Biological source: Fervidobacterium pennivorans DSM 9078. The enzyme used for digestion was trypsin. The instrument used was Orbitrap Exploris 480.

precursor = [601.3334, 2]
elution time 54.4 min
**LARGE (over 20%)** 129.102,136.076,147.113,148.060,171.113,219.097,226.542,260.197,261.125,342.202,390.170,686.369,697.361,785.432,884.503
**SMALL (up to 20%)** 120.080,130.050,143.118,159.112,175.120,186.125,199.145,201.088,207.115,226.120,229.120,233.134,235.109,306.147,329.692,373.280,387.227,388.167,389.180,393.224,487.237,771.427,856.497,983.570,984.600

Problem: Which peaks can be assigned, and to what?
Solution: 219.097 [y2]; 148.060 [y1]; 884.503 [b8]; 785.432 [b7]; 686.369 [b6]; 171.113 [internal-VA]; 983.570 [b9]; 130.050 [y1-H2O]; 199.145 [internal-VV]; 388.167 [internal-INC(cam)]; 143.118 [internal-VA-CO]; 393.224 [b7^2]; 201.088 [y2-H2O]; 186.125 [b2]; 487.237 [internal-NC(cam)IV]

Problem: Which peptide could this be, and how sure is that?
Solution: GKINC(cam)IVVVAE
Match confidence: 99%
Runners-up: none

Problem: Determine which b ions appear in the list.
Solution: b2, b6, b7, b8 and b9.

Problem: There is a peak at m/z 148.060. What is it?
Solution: m/z 148.060 corresponds to y1, i.e. the last residue (E), charge 1+.